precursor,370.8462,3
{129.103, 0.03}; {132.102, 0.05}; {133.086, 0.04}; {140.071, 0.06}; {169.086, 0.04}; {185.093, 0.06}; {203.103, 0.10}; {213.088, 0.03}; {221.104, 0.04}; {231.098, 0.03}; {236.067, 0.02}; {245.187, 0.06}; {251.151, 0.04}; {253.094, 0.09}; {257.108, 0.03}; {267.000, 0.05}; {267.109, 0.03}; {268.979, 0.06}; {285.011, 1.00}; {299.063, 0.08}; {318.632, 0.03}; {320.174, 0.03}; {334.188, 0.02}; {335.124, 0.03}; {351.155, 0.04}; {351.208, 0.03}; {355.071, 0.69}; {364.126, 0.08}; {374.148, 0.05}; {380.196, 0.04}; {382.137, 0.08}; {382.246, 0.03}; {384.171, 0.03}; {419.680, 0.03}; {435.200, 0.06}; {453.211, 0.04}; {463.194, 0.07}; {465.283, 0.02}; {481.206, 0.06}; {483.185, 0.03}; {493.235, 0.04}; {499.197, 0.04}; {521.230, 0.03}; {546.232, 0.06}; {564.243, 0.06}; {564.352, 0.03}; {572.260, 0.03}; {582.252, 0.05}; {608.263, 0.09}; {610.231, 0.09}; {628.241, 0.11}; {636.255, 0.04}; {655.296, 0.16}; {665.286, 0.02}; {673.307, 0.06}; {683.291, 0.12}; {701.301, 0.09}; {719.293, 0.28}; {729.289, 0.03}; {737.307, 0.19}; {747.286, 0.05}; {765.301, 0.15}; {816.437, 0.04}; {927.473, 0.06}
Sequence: TEDHVM[Oxidation]HLL
ID confidence: fairly high, 90%
Runners-up: none found
PTMs: oxidation on M6
Calculated mass: 1109.5175 Da
Precursor error: -0.7 ppm
Cleavages seen: 6 of 8
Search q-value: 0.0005
Protein match: HLA class II histocompatibility antigen gamma chain (CD74, P04233)
Observed mass: 1109.517 Da
Identified fragments:
132.102,y_1
203.103,a_2
213.088,b_2-H2O
231.098,b_2
245.187,y_2
382.246,y_3
465.283,y_4-CH4SO
483.185,b_4
564.243,b_5-H2O
564.352,y_5-CH4SO
582.252,b_5
665.286,b_6-CH4SO
729.289,b_6
816.437,y_7-CH4SO

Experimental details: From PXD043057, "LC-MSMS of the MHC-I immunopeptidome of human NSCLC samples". Species sampled: Homo sapiens. Sample details: material: lung tumor tissue; clinical group: non-small cell lung carcinoma; extract: MHC class I immunoprecipitation (W6/32), eluted peptides. No protease step here; the peptides were measured undigested. Note that the instrument was orbitrap.